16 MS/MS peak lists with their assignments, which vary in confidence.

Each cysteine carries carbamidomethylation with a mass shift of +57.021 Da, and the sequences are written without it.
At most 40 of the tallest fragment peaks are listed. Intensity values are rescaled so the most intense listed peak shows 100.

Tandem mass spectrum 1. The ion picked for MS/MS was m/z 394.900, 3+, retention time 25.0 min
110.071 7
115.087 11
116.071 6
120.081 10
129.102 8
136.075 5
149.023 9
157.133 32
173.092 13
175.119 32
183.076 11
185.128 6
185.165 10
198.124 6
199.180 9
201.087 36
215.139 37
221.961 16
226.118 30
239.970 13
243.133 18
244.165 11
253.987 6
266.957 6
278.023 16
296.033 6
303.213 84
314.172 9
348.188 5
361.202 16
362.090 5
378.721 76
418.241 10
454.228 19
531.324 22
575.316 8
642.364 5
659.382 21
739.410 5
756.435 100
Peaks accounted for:
173.092  a2
175.119  y1
183.076  b2-H2O
201.087  b2
314.172  b3
378.721  y7++
739.410  y7-NH3
756.435  y7
Top hit: AELLAKTPPSR (toss-up)

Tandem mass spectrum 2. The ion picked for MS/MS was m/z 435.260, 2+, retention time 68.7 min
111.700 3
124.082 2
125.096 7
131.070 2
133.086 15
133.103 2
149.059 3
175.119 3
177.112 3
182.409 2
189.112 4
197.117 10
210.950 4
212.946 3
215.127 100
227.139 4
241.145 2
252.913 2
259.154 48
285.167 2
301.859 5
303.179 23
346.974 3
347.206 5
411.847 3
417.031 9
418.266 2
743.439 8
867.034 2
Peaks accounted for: no ion series assigned
Top hit: no confident match

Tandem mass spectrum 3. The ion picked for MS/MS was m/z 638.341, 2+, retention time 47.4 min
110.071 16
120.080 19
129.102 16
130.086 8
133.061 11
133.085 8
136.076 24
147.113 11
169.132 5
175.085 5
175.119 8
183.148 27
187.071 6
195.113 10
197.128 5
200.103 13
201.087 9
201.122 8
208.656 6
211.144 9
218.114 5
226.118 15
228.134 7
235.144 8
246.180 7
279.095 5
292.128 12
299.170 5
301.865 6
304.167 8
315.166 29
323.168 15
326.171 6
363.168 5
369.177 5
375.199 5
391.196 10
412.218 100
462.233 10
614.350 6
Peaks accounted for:
120.080  imm(F)
136.076  imm(Y)
169.132  int VP-CO
195.113  int PP
197.128  int VP
200.103  y2-H2O
201.087  y2-NH3
218.114  y2
226.118  int PQ
228.134  int AVG
235.144  a2
292.128  int YQ
299.170  int QAV
304.167  int VGF
315.166  y3
323.168  int PPQ
363.168  int YQA
375.199  int AVGF
391.196  b3
412.218  y4
462.233  b4
Top hit: VYQAVGFVPPQA (very likely)
Modified residues: none; Bond coverage: 5 of 11; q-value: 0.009

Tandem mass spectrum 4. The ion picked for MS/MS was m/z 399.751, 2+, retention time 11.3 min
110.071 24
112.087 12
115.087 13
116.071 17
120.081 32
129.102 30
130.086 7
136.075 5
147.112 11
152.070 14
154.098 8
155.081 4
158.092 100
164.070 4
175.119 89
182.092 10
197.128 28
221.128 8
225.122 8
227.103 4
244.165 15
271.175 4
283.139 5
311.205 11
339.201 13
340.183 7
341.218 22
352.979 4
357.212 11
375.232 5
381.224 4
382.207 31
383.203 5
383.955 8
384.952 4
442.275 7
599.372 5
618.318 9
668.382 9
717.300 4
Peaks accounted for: no ion series assigned
Top hit: not identified

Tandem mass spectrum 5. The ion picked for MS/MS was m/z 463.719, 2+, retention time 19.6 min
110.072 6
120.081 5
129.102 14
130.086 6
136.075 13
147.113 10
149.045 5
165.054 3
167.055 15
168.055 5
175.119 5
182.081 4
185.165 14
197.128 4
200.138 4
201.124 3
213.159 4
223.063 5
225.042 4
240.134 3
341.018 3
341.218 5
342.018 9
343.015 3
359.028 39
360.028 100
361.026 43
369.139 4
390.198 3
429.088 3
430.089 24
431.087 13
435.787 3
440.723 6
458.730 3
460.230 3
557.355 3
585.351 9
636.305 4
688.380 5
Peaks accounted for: no ion series assigned
Top hit: unidentified

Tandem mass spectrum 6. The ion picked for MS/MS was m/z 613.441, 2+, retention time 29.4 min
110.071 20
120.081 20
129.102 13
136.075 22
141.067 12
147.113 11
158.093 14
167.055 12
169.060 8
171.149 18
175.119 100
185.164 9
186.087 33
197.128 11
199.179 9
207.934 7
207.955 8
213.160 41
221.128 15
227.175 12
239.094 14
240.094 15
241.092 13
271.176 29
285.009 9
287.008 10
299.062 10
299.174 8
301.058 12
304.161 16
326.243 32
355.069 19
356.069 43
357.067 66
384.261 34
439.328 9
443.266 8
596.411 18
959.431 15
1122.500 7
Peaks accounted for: no ion series assigned
Top hit: unidentified

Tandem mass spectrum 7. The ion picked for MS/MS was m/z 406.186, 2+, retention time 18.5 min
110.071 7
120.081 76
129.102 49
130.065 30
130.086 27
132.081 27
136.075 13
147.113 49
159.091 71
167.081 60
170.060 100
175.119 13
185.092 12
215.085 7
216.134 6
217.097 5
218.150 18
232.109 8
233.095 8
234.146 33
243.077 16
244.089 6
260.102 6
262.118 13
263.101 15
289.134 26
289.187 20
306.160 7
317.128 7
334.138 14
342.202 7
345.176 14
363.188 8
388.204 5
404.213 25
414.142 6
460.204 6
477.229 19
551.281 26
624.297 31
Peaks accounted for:
120.081  imm(F)
129.102  y1-H2O
130.086  y1-NH3
147.113  y1
218.150  y2
233.095  a2
243.077  b2-H2O
289.187  y3
334.138  int FDA
404.213  y4
551.281  y5
Top hit: EMFDAAK (very likely)
Modified residues: none; Bond coverage: 5 of 6; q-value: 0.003

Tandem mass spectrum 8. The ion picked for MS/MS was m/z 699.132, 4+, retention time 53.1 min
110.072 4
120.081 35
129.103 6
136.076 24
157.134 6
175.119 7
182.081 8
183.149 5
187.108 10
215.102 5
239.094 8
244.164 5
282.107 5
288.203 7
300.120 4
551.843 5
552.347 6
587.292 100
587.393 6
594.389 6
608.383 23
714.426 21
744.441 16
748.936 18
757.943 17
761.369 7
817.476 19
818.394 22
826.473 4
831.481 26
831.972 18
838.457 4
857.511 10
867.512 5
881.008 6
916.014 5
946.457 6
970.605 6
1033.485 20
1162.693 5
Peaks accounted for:
120.081  imm(F)
175.119  y1
187.108  int VS
282.107  int PDS-H2O
288.203  y2
300.120  int PDS
551.843  b10++
552.347  b10++ isotope
608.383  b11++
714.426  b13++
748.936  b14-H2O++
757.943  b14++
761.369  y6
818.394  y7
831.481  b15++
881.008  b16++
916.014  b17-NH3++
946.457  y8
1033.485  y9
Top hit: RRPVPVLNLGLPDSFVSQGSQEELR (very likely)
Modified residues: none; Bond coverage: 11 of 24; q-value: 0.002

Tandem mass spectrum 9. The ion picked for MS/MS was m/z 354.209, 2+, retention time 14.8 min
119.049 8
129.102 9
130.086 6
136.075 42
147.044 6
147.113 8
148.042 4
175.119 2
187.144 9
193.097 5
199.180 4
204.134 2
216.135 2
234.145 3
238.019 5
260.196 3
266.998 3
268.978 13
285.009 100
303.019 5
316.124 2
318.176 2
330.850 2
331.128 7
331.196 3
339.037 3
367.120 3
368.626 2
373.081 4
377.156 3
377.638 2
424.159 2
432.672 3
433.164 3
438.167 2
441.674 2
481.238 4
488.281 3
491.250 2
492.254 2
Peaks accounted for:
129.102  y1-H2O
130.086  y1-NH3
136.075  imm(Y)
147.113  y1
199.180  a2
204.134  y2
318.176  y4
481.238  y5
Top hit: LIYGGGK (likely)

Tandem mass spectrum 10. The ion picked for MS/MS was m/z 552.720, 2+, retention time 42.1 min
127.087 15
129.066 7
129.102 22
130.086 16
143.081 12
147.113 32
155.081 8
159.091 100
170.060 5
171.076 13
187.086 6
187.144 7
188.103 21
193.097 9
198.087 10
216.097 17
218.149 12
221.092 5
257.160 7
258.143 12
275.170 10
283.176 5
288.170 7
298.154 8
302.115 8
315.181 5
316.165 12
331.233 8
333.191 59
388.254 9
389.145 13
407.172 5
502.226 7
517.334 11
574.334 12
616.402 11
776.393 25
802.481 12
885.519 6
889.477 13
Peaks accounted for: no ion series assigned
Top hit: unknown

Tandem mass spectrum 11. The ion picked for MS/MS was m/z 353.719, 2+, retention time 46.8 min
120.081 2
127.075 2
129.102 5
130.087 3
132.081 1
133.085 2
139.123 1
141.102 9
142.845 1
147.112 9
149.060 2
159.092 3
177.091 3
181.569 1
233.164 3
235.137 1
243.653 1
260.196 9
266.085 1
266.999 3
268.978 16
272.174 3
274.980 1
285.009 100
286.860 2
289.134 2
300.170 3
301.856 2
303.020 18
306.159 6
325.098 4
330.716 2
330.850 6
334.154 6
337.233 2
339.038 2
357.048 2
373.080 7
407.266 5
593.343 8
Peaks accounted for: no ion series assigned
Top hit: none found

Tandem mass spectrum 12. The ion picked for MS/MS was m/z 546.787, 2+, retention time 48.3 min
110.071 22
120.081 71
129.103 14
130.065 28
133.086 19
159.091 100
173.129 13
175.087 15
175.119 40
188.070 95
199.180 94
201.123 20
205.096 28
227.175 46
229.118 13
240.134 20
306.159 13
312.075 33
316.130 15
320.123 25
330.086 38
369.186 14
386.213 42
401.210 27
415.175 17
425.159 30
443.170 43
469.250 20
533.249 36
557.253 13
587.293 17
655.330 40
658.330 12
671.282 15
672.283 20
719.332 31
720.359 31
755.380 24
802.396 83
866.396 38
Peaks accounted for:
120.081  imm(F)
159.091  imm(W)
175.119  y1
199.180  a2
227.175  b2
369.186  y3-NH3
386.213  y3
469.250  y4-CH4SO
533.249  y4
655.330  y5-CH4SO
719.332  y5
802.396  y6-CH4SO
866.396  y6
Top hit: LLFWM(ox)PNR (very likely)
Modified residues: oxidation on M5; Bond coverage: 5 of 7; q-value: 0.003

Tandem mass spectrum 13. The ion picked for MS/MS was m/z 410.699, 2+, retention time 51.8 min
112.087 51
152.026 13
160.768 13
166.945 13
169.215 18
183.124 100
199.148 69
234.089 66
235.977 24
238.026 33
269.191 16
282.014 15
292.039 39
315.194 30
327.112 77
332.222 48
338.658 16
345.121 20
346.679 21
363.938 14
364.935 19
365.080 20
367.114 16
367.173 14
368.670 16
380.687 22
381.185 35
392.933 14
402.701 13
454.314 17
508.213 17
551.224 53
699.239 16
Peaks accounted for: no ion series assigned
Top hit: unidentified

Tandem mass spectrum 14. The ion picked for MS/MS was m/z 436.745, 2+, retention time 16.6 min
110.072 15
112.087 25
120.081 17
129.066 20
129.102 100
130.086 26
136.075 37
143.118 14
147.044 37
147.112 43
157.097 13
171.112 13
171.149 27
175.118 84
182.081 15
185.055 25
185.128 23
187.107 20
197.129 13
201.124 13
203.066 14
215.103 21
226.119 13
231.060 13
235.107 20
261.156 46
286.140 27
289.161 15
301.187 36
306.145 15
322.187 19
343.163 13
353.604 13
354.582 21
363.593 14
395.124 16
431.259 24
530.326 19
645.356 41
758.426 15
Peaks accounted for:
129.066  b2
129.102  y1-H2O
130.086  y1-NH3
147.112  y1
261.156  y2
286.140  int DVA
343.163  b4
431.259  y4
530.326  y5
645.356  y6
Top hit: AGVDVAVNK (very likely)
Modified residues: none; Bond coverage: 6 of 8; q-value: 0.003

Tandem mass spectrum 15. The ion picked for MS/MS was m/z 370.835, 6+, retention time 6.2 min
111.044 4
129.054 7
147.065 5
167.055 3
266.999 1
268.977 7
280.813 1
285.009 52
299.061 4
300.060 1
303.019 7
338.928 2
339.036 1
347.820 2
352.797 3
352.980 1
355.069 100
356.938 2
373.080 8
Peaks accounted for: no ion series assigned
Top hit: unassigned

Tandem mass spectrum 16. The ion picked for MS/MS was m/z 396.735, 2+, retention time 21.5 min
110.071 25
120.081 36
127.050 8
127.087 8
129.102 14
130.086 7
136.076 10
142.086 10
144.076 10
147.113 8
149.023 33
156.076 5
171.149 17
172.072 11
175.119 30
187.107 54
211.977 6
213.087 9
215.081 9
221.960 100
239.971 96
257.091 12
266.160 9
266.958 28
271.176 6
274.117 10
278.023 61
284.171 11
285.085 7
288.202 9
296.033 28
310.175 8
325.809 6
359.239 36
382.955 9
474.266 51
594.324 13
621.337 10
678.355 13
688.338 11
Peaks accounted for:
129.102  y1-H2O
130.086  y1-NH3
136.076  imm(Y)
147.113  y1
171.149  a2
310.175  y2
594.324  y5
Top hit: VVGLNYK (toss-up)

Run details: Digestion: trypsin. The measurements used Q Exactive as the mass spectrometer and HCD for fragmentation.